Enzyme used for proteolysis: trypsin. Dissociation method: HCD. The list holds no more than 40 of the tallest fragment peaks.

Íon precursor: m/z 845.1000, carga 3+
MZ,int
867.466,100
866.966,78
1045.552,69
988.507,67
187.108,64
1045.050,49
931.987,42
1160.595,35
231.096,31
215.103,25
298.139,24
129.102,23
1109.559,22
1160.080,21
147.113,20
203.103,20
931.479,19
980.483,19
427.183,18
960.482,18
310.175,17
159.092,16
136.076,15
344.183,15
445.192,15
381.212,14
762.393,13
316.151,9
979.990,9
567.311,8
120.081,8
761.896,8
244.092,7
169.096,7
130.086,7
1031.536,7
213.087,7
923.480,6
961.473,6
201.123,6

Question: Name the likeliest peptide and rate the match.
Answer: N(deam)VTELNEPLSNEERNLLSVAYK
Confidence: 0.99
Other possibilities: none close

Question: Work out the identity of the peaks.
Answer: 147.113: y1 | 310.175: y2 | 381.212: y3 | 567.311: y5 | 761.896: y13^2 | 866.966: y15^2 | 931.479: y16^2 | 988.507: y17^2 | 1045.050: y18^2 | 1109.559: y19^2 | 1160.080: y20^2 | 215.103: b2 | 316.151: b3 | 445.192: b4 | 129.102: y1-H2O | 130.086: y1-NH3 | 979.990: y17-NH3^2 | 298.139: b3-H2O | 427.183: b4-H2O | 187.108: a2 | 201.123: internal-VT | 203.103: internal-TE-CO | 213.087: internal-TE-H2O | 231.096: internal-TE | 244.092: internal-NE | 344.183: internal-TEL | 136.076: imm. Y | 762.393: y13^2 iso1 | 867.466: y15^2 iso1 | 931.987: y16^2 iso1 | 980.483: y17-NH3^2 iso1 | 1045.552: y18^2 iso1